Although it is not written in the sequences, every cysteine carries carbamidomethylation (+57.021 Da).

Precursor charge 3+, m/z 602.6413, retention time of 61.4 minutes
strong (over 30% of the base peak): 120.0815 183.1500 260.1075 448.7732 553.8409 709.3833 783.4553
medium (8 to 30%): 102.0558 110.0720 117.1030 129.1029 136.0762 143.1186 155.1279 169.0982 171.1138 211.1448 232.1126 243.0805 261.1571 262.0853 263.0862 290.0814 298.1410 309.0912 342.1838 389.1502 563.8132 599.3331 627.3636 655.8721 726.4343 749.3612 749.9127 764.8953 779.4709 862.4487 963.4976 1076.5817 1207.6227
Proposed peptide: VCEPIMLTINMKDNK
Chance of being right: 99%
Chemical formula: C76H132N20O24S3
Explained intensity: 33%
Species: Homo sapiens
Stretches of unproven order: V1-C2, P4-I5, N10-D13, N14-K15
Annotation:
102.0558,immonium E
129.1029,y1-H2O
232.1126,a2
260.1075,b2
261.1571,y2
342.1838,internal PIM
389.1502,b3
709.3833,y12++
749.3612,y6
764.8953,y13-H2O++
862.4487,y7
963.4976,y8
1076.5817,y9
1207.6227,y10

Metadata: The sample analysed here came from Homo sapiens. Sample conditions: extract: whole proteome; method: triplex SILAC (light/medium/heavy), basic reversed-phase fractionation, Q Exactive; silac mix: light DMSO, medium lenalidomide 1 uM, heavy lenalidomide 10 uM; fraction: 13. The proteins had been digested by trypsin. The data were collected using HCD fragmentation.